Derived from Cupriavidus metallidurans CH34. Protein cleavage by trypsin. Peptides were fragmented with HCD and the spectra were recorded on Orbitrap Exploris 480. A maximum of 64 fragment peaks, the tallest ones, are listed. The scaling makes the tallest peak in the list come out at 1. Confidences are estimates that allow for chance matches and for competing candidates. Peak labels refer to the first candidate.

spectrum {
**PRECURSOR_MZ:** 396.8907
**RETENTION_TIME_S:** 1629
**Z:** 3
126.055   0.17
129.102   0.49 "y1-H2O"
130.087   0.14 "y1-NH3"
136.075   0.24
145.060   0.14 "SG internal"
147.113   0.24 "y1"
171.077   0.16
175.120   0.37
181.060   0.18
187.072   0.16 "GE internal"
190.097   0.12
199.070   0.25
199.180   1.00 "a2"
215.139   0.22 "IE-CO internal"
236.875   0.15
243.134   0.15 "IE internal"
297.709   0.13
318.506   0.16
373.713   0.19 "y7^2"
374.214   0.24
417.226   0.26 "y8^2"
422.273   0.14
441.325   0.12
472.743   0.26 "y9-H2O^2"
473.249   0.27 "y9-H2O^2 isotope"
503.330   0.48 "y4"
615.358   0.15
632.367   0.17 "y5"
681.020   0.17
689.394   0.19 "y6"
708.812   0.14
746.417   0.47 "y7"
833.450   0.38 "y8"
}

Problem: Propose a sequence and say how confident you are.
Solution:
* LIESGGESLRK | secure